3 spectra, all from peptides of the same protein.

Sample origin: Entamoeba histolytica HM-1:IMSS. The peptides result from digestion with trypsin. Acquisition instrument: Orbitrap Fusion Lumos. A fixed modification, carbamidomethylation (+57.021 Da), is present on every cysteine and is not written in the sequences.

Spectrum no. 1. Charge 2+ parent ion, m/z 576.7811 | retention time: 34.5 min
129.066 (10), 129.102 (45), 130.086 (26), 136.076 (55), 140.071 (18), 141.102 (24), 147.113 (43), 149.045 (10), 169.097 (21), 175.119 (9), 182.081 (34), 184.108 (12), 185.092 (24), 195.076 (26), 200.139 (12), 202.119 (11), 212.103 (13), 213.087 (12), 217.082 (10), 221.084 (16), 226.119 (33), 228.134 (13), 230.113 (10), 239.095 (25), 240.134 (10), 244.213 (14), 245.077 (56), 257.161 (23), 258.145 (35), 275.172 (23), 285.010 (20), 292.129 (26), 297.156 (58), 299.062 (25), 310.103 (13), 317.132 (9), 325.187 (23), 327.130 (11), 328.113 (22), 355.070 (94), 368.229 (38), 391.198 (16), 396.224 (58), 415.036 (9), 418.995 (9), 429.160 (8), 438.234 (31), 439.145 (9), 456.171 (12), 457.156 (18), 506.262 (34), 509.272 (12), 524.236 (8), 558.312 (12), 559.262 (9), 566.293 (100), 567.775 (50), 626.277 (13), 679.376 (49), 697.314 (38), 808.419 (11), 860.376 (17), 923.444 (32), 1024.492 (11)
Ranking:
1) QTDELGAYQK 99%
Peak assignments:
129.066 → int(GA)
129.102 → y1-H2O
130.086 → y1-NH3
136.076 → immonium Y
147.113 → y1
202.119 → a2
212.103 → b2-H2O
213.087 → b2-NH3
217.082 → int(TD)
230.113 → b2
245.077 → int(DE)
257.161 → y2-H2O
258.145 → y2-NH3
275.172 → y2
292.129 → int(YQ)
327.130 → b3-H2O
328.113 → b3-NH3
438.234 → y3
456.171 → b4-H2O
457.156 → b4-NH3
509.272 → y4
566.293 → y5
567.775 → precursor-H2O^2
626.277 → b6-H2O
679.376 → y6
697.314 → b7-H2O
808.419 → y7
860.376 → b8-H2O
923.444 → y8
1024.492 → y9

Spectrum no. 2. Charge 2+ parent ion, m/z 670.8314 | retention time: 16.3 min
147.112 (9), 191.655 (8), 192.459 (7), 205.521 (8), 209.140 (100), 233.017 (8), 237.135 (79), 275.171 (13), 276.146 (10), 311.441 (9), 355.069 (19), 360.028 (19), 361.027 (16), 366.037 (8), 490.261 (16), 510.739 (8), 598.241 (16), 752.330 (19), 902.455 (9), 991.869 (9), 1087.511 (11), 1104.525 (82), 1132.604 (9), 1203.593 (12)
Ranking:
1) HVSDNAQVNTQK 99%
Peak assignments:
147.112 → y1
209.140 → a2
237.135 → b2
275.171 → y2
490.261 → y4
752.330 → b7
1104.525 → y10
1203.593 → y11

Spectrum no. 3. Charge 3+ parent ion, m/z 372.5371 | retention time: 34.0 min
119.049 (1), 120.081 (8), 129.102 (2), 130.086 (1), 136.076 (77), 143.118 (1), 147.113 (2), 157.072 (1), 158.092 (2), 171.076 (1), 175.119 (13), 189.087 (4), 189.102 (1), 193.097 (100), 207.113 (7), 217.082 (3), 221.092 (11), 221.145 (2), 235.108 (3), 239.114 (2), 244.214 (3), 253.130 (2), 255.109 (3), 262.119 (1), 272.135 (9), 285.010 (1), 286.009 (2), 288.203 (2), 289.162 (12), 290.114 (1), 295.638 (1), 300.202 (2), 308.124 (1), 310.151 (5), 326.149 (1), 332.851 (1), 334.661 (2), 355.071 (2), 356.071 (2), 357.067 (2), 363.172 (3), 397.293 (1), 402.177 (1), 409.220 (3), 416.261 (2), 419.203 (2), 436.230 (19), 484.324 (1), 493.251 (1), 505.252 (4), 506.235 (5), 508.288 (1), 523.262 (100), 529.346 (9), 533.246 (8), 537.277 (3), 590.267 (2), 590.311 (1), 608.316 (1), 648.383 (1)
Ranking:
1) THAVVATFNR 99%
Peak assignments:
120.081 → immonium F
158.092 → y1-NH3
175.119 → y1
239.114 → b2
272.135 → y2-NH3
289.162 → y2
310.151 → b3
409.220 → b4
419.203 → y3-NH3
436.230 → y3
508.288 → b5
537.277 → y4
608.316 → y5

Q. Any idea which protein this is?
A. Proteasome alpha subunit, putative (EHI_086080, C4M363).

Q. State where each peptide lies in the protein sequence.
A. THAVVATFNR (42-51), QTDELGAYQK (52-61), HVSDNAQVNTQK (111-122).

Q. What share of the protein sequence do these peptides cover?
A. Residue count: 32 covered of 249 total (13%).